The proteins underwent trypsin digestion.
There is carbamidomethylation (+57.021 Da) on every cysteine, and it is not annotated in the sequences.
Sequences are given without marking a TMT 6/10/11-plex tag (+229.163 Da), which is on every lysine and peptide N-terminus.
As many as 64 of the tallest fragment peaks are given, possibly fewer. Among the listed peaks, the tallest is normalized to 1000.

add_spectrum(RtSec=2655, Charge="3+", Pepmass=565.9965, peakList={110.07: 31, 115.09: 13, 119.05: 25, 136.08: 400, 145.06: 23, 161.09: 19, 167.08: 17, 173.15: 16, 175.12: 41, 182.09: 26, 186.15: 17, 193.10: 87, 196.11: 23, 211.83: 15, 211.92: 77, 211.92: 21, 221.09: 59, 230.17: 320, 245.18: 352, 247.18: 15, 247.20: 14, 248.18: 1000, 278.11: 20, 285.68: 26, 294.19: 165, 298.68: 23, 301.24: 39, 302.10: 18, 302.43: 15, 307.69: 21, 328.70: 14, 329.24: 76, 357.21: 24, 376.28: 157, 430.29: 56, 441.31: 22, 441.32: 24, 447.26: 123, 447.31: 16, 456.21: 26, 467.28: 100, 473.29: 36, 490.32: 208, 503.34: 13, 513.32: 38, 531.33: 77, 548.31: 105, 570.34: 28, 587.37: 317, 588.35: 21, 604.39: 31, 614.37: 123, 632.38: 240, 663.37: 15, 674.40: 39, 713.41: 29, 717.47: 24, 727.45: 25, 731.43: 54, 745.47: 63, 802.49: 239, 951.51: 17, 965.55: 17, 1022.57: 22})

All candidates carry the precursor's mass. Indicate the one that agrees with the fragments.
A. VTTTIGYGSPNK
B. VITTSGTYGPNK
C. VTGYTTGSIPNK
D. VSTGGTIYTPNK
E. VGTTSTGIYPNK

Pick A, VTTTIGYGSPNK. The counts of b and y ions that match are 15 for A, 5 for B, 6 for C, 5 for D and 6 for E.

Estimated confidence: 99%
Ion assignments:
y1 376.28
y2 490.32
y3 587.37
y3²⁺ 294.19
y4 674.40
y5 731.43
y7 951.51
b1 329.24
b2 430.29
b3 531.33
b4 632.38
b5 745.47
b6 802.49
b7 965.55
b8 1022.57
y2-NH3 473.29
y3-NH3 570.34
y3-NH3²⁺ 285.68
y4-H2O²⁺ 328.70
y5-H2O 713.41
y5-H2O²⁺ 357.21
b3-H2O 513.32
b4-H2O 614.37
b5-H2O 727.45
a1 301.24
a3 503.34
a4 604.39
a5 717.47
internal GS 145.06
internal GY-CO 193.10
internal GY 221.09
internal GYG 278.11
Imm-Y 136.08
intact tag 230.17